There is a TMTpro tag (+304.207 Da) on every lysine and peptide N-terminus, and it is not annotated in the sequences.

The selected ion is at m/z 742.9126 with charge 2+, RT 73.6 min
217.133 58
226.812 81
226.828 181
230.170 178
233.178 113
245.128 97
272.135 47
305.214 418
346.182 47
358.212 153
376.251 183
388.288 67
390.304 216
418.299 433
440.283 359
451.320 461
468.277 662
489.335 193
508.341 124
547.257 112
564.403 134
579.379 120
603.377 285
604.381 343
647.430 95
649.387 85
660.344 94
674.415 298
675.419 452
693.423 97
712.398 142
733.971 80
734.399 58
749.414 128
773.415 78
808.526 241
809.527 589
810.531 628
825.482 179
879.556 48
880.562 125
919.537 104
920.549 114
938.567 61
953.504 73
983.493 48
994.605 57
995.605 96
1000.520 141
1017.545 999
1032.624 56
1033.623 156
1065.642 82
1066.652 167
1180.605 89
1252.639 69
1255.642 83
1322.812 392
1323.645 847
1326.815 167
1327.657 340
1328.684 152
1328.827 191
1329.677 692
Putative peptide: YPFLLSNGNR, 0.99
Monoisotopic mass: 1483.8108 Da | Matched intensity: 26% | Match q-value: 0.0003 | Observed mass: 1483.811 Da
Labelled peaks: 1017.545 [y9]; 468.277 [b1]; 305.214 [intact tag]; 440.283 [a1]; 825.482 [b4]; 358.212 [int. PFL]; 712.398 [b3]; 1000.520 [y9-17]; 920.549 [b5-18]; 547.257 [y5]; 660.344 [y6]; 938.567 [b5]; 734.399 [parent-17^2]; 272.135 [y2-17]; 346.182 [y3]
Probably co-isolated: LANAPFIK, 2+, precursor 741.47. Ions: 451.320 [y1]; 489.335 [b2]; 564.403 [y2]; 603.377 [b3]; 674.415 [b4]; 808.526 [y4]; 879.556 [y5]

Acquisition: enzyme=trypsin. Tandem mass spectra were obtained on Orbitrap Fusion Lumos.